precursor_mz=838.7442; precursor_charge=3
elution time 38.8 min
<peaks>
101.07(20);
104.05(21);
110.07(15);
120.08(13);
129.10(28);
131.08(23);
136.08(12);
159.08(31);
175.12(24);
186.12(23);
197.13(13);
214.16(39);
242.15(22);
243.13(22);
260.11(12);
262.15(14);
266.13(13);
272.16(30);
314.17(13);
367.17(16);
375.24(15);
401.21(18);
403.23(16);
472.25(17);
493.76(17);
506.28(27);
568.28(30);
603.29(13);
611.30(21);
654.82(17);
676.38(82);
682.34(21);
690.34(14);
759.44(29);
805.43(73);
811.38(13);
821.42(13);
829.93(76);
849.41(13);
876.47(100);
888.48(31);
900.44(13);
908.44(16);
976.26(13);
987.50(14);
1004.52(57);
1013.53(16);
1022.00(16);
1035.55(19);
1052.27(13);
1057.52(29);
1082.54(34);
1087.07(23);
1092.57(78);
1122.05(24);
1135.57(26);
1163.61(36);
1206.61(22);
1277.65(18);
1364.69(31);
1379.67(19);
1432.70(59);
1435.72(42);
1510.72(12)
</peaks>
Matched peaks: imm. Q (101.07), imm. M (104.05), imm. H (110.07), a2+ (131.08), b2+ (159.08), y1+ (175.12), int. LE (243.13), int. MQ (260.11), y2+ (262.15), int. HQ (266.13), b3+ (272.16), int. ALE (314.17), int. THQ (367.17), y3+ (375.24), b4+ (401.21), b5+ (472.25), y9-H2O++ (493.76), y4+ (506.28), b6+ (603.29), b12++ (654.82), y6+ (676.38), b13++ (690.34), y7+ (805.43), b15-NH3++ (811.38), y15++ (849.41), y8+ (876.47), y9-NH3+ (987.50), y9+ (1004.52), y18++ (1022.00), y19++ (1057.52), b10+ (1082.54), y20++ (1122.05), y10+ (1135.57), y11+ (1206.61), b13+ (1379.67), y13+ (1432.70), b14+ (1510.72)
Candidate sequences:
1) SALEAMLTHQPEAMQAEGLMLSR 99%
Modifications: none
Molecular formula: C105H176N30O35S3
Theoretical neutral mass: 2513.2077 Da
Precursor mass error: +1.2 ppm
Share of listed intensity explained: 58%
Backbone bonds with an ion: 17 of 22
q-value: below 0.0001
Observed mass: 2513.211 Da
Looks chimeric with: QIASNAGFEGSIVVER (2+, m/z 838.94): b2+ (242.15), y3+ (403.23), y7+ (759.44), y8+ (888.48), y9+ (1035.55), y10+ (1092.57), y11+ (1163.61), y12+ (1277.65), y13+ (1364.69), y14+ (1435.72)

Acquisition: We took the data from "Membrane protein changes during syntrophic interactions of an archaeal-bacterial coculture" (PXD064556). The study's record names Nitratidesulfovibrio vulgaris str. Hildenborough and Methanococcus maripaludis S2. Sample details: material: whole cells; medium: CCMA medium, anaerobic, 37 °C; time: stationary phase. Protein digestion was performed with trypsin. How were the spectra acquired? On Orbitrap Exploris 480, using HCD.